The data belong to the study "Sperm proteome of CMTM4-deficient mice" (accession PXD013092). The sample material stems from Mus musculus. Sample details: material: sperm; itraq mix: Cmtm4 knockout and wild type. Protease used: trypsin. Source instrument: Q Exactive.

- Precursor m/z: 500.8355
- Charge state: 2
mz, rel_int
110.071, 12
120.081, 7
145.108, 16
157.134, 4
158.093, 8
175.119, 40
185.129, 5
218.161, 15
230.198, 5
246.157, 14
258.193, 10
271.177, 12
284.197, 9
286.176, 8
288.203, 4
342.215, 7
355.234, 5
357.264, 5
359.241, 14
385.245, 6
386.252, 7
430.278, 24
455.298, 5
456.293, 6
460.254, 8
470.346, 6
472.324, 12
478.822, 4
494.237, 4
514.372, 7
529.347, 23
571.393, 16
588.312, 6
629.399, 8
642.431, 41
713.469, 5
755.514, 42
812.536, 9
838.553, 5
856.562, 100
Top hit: [iTRAQ4plex]-TLAVLALR, probability 99%
Mods: an iTRAQ 4-plex tag on the N-terminus | Elemental formula: C43[13C]3H85N12[15N]O11 | Calculated mass: 999.6563 Da | Mass error: +0.2 ppm | Matched intensity: 59% | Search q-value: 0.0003 | Observed mass: 999.656 Da | Residues whose order the peaks leave open: none
Identified fragments:
- 145.108: tag ion
- 157.134: internal-LA-CO
- 158.093: y1-NH3
- 175.119: y1
- 185.129: internal-LA
- 218.161: a1
- 246.157: b1
- 271.177: y2-NH3
- 284.197: internal-LAV
- 288.203: y2
- 342.215: y3-NH3
- 355.234: internal-AVLA
- 359.241: b2
- 430.278: b3
- 455.298: y4-NH3
- 472.324: y4
- 529.347: b4
- 571.393: y5
- 642.431: b5
- 713.469: b6
- 755.514: y7